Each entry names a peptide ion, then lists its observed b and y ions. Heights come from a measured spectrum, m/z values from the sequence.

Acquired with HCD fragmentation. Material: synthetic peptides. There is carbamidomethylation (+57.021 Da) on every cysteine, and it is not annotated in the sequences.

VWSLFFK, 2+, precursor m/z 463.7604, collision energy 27
m/z: 147.113 | I: 50 [y1]
m/z: 286.155 | I: 200 [b2]
m/z: 294.181 | I: 150 [y2]
m/z: 373.187 | I: 20 [b3]
m/z: 414.226 | I: 20 [y6(2+)]
m/z: 441.250 | I: 130 [y3]
m/z: 554.334 | I: 60 [y4]
m/z: 641.366 | I: 1000 [y5]
m/z: 827.445 | I: 450 [y6]

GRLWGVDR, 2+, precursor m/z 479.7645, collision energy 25
m/z: 175.119 | I: 1000 [y1]
m/z: 214.130 | I: 140 [b2]
m/z: 290.146 | I: 40 [y2]
m/z: 327.214 | I: 50 [b3]
m/z: 335.195 | I: 10 [b6(2+)]
m/z: 373.203 | I: 30 [y6(2+)]
m/z: 389.214 | I: 30 [y3]
m/z: 446.236 | I: 220 [y4]
m/z: 451.254 | I: 20 [y7(2+)]
m/z: 513.293 | I: 70 [b4]
m/z: 570.315 | I: 50 [b5]
m/z: 632.315 | I: 230 [y5]
m/z: 669.383 | I: 140 [b6]
m/z: 745.399 | I: 290 [y6]
m/z: 784.410 | I: 880 [b7]

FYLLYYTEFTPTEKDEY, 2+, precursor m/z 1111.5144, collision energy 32
m/z: 182.081 | I: 20 [y1]
m/z: 311.139 | I: 1000 [b2]
m/z: 424.223 | I: 640 [b3]
m/z: 537.307 | I: 120 [b4]
m/z: 554.246 | I: 170 [y4]
m/z: 683.288 | I: 70 [y5]
m/z: 784.336 | I: 30 [y6]
m/z: 881.389 | I: 500 [y7]
m/z: 982.436 | I: 120 [y8]
m/z: 1129.505 | I: 60 [y9]
m/z: 1258.547 | I: 50 [y10]
m/z: 1359.595 | I: 100 [y11]
m/z: 1522.658 | I: 100 [y12]
m/z: 1685.722 | I: 70 [y13]
m/z: 1798.806 | I: 20 [y14]

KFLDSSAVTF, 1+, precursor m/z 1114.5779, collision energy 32
m/z: 166.086 | I: 10 [y1]
m/z: 267.134 | I: 70 [y2]
m/z: 276.171 | I: 90 [b2]
m/z: 366.202 | I: 20 [y3]
m/z: 389.255 | I: 310 [b3]
m/z: 504.282 | I: 590 [b4]
m/z: 591.314 | I: 210 [b5]
m/z: 678.346 | I: 230 [b6]
m/z: 749.383 | I: 920 [b7]
m/z: 839.415 | I: 20 [y8]
m/z: 848.451 | I: 1000 [b8]
m/z: 949.499 | I: 340 [b9]

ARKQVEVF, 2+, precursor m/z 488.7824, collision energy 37
m/z: 166.086 | I: 540 [y1]
m/z: 228.146 | I: 90 [b2]
m/z: 242.653 | I: 130 [b4(2+)]
m/z: 265.155 | I: 160 [y2]
m/z: 292.187 | I: 190 [b5(2+)]
m/z: 356.240 | I: 100 [b3]
m/z: 356.709 | I: 170 [b6(2+)]
m/z: 406.243 | I: 70 [b7(2+)]
m/z: 484.299 | I: 260 [b4]
m/z: 583.367 | I: 250 [b5]
m/z: 712.410 | I: 1000 [b6]
m/z: 811.478 | I: 100 [b7]

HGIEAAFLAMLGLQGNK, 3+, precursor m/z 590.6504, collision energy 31
m/z: 147.113 | I: 70 [y1]
m/z: 261.156 | I: 90 [y2]
m/z: 290.148 | I: 40 [b6(2+)]
m/z: 318.177 | I: 190 [y3]
m/z: 363.682 | I: 110 [b7(2+)]
m/z: 365.216 | I: 50 [y7(2+)]
m/z: 420.224 | I: 370 [b8(2+)]
m/z: 430.737 | I: 20 [y8(2+)]
m/z: 437.214 | I: 20 [b4]
m/z: 446.236 | I: 100 [y4]
m/z: 455.743 | I: 380 [b9(2+)]
m/z: 508.251 | I: 50 [b5]
m/z: 521.263 | I: 20 [b10(2+)]
m/z: 559.320 | I: 130 [y5]
m/z: 579.289 | I: 430 [b6]
m/z: 606.316 | I: 20 [b12(2+)]
m/z: 616.341 | I: 1000 [y6]
m/z: 726.357 | I: 900 [b7]
m/z: 729.425 | I: 430 [y7]
m/z: 839.441 | I: 290 [b8]
m/z: 860.466 | I: 300 [y8]
m/z: 910.478 | I: 560 [b9]
m/z: 931.503 | I: 340 [y9]
m/z: 1041.519 | I: 240 [b10]
m/z: 1044.587 | I: 40 [y10]
m/z: 1154.603 | I: 10 [b11]
m/z: 1211.624 | I: 20 [b12]

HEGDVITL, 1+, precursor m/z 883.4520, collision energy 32
m/z: 267.109 | I: 780 [b2]
m/z: 324.130 | I: 100 [b3]
m/z: 439.157 | I: 910 [b4]
m/z: 538.226 | I: 1000 [b5]
m/z: 651.310 | I: 670 [b6]
m/z: 752.357 | I: 240 [b7]

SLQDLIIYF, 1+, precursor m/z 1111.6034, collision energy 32
m/z: 166.086 | I: 10 [y1]
m/z: 201.123 | I: 300 [b2]
m/z: 329.150 | I: 70 [y2]
m/z: 329.182 | I: 260 [b3]
m/z: 444.209 | I: 1000 [b4]
m/z: 557.293 | I: 710 [b5]
m/z: 670.377 | I: 200 [b6]
m/z: 783.461 | I: 20 [b7]

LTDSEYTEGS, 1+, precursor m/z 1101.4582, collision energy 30
m/z: 215.139 | I: 475 [b2]
m/z: 292.114 | I: 374 [y3]
m/z: 330.166 | I: 556 [b3]
m/z: 393.162 | I: 162 [y4]
m/z: 417.198 | I: 374 [b4]
m/z: 546.241 | I: 1000 [b5]
m/z: 556.225 | I: 424 [y5]
m/z: 709.304 | I: 283 [b6]
m/z: 939.394 | I: 121 [b8]

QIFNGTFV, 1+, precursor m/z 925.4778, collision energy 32
m/z: 242.150 | I: 1000 [b2]
m/z: 265.155 | I: 520 [y2]
m/z: 366.202 | I: 40 [y3]
m/z: 389.218 | I: 530 [b3]
m/z: 423.224 | I: 50 [y4]
m/z: 503.261 | I: 170 [b4]
m/z: 537.267 | I: 110 [y5]
m/z: 560.283 | I: 140 [b5]
m/z: 661.330 | I: 160 [b6]
m/z: 684.335 | I: 170 [y6]
m/z: 808.399 | I: 90 [b7]

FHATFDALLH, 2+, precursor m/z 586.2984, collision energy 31
m/z: 156.077 | I: 1000 [y1]
m/z: 269.161 | I: 170 [y2]
m/z: 285.135 | I: 520 [b2]
m/z: 356.172 | I: 130 [b3]
m/z: 382.245 | I: 30 [y3]
m/z: 453.282 | I: 40 [y4]
m/z: 457.219 | I: 30 [b4]
m/z: 512.764 | I: 190 [y9(2+)]
m/z: 604.288 | I: 10 [b5]
m/z: 715.377 | I: 40 [y6]
m/z: 719.315 | I: 30 [b6]
m/z: 790.352 | I: 70 [b7]
m/z: 816.425 | I: 100 [y7]
m/z: 887.462 | I: 220 [y8]
m/z: 903.436 | I: 70 [b8]
m/z: 1016.520 | I: 60 [b9]